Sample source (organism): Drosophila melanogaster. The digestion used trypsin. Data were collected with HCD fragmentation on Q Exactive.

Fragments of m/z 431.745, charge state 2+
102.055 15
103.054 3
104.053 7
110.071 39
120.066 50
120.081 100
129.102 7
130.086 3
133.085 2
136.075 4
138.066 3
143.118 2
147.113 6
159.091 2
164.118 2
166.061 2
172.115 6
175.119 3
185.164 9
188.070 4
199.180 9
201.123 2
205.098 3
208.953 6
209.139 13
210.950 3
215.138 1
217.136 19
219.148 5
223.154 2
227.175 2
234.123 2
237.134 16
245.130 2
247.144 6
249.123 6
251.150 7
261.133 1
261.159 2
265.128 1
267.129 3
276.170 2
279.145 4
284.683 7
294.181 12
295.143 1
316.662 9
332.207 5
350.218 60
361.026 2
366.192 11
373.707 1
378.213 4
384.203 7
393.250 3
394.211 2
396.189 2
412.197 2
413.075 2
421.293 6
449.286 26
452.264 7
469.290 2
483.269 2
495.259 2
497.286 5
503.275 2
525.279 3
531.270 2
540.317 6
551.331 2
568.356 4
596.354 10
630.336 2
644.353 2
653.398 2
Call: VIHVFFT [likely, 80%]
Matched peaks: y1-H2O (102.06), Imm-H (110.07), y1 (120.07), Imm-F (120.08), a2 (185.16), internal HV-CO (209.14), internal VF-CO (219.15), internal IH-CO (223.15), internal HV (237.13), internal VF (247.14), y2-H2O (249.12), internal IH (251.15), internal FF (295.14), y5-H2O++ (316.66), b3-H2O (332.21), b3 (350.22), internal HVF (384.20), internal VFF (394.21), y3-H2O (396.19), a4 (421.29), b4 (449.29), y4-H2O (495.26), internal IHVF (497.29), internal HVFF (531.27), a5 (568.36), b5 (596.35)